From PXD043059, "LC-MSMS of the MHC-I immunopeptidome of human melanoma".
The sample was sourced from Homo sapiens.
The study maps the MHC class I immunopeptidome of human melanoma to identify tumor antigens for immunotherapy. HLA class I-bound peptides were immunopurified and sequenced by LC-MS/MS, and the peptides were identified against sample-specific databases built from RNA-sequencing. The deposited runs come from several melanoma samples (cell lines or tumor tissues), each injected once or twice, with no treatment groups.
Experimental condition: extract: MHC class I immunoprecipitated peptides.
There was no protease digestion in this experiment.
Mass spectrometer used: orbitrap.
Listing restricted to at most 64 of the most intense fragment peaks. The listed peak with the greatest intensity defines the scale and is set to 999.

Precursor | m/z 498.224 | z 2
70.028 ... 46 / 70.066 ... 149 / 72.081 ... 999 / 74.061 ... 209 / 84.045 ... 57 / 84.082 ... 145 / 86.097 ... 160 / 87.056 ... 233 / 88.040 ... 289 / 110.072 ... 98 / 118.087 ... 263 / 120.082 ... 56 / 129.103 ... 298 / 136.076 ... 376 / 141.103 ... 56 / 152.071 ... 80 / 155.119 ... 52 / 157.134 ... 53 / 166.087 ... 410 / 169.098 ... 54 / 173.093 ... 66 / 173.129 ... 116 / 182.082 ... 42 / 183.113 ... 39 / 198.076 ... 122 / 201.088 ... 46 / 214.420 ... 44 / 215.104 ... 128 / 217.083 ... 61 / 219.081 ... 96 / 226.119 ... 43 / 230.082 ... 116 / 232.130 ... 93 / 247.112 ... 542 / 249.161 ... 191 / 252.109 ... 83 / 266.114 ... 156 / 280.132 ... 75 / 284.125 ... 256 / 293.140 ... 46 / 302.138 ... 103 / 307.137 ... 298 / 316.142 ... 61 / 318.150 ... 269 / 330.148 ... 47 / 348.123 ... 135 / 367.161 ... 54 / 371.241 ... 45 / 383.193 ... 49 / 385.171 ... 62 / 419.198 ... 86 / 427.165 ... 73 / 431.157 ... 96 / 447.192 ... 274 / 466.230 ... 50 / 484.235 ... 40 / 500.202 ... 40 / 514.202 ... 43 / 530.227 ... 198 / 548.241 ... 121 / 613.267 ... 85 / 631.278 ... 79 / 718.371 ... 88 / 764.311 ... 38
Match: VM[Oxidation]AETTDNV (prob. 0.99)
Chemical formula: C39H66N10O18S | Intensity explained: 50% | From protein: Ribonucleoside-diphosphate reductase subunit M2 B (RRM2B, Q7LG56) | Neutral mass: 994.433 Da | Order taken from the database: V1-M2, T6-D7
Annotated peaks:
V immonium 72.081
T immonium 74.061
E-H2O immonium 84.045
N immonium 87.056
D immonium 88.040
y_1 118.087
b_2-CH4SO 183.113
y_2-NH3 215.104
y_2 232.130
b_2 247.112
AET-H2O internal 284.125
AET internal 302.138
b_3 318.150
M[Oxidation]AE internal 348.123
b_4-CH4SO 383.193
a_4 419.198
b_4 447.192
b_5-H2O 530.227
b_5 548.241
b_6-H2O 631.278
b_7 764.311